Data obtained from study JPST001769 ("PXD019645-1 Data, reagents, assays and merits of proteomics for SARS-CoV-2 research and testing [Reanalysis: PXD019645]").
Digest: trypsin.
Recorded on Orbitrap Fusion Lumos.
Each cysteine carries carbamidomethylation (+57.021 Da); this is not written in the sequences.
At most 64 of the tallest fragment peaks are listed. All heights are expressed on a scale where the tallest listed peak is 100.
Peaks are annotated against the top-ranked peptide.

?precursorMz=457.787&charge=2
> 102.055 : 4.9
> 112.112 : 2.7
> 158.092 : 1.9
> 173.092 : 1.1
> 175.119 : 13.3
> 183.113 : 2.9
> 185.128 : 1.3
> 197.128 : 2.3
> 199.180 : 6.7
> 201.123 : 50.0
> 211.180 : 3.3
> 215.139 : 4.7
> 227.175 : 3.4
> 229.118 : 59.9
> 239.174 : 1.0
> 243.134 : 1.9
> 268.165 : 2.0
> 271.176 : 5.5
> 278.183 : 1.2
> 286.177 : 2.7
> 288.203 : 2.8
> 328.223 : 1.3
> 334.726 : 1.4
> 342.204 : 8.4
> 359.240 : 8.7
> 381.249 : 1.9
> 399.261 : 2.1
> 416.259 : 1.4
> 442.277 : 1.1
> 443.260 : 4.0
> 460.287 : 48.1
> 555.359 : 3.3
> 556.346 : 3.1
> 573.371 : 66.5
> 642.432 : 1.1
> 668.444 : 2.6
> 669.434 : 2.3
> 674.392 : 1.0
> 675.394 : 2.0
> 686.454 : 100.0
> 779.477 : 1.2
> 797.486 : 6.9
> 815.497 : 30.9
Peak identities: 175.119 -> y(1), 288.203 -> y(2), 359.240 -> y(3), 460.287 -> y(4), 573.371 -> y(5), 686.454 -> y(6), 815.497 -> y(7), 229.118 -> b(2), 342.204 -> b(3), 158.092 -> y(1)-NH3, 271.176 -> y(2)-NH3, 442.277 -> y(4)-H2O, 443.260 -> y(4)-NH3, 555.359 -> y(5)-H2O, 556.346 -> y(5)-NH3, 278.183 -> y(5)-H2O^2, 668.444 -> y(6)-H2O, 669.434 -> y(6)-NH3, 334.726 -> y(6)-H2O^2, 797.486 -> y(7)-H2O, 201.123 -> a(2), 173.092 -> int TA, 185.128 -> int AL, 197.128 -> int LT-H2O, 199.180 -> int IL-CO, 215.139 -> int LT, 227.175 -> int IL, 243.134 -> int EI, 268.165 -> int LTA-H2O, 286.177 -> int LTA, 328.223 -> int ILT, 399.261 -> int ILTA, 102.055 -> imm E
Call: VEILTALR, very strong, 99%
Modifications: none | Bonds covered: 7 of 7 | Residues the ladder does not order: none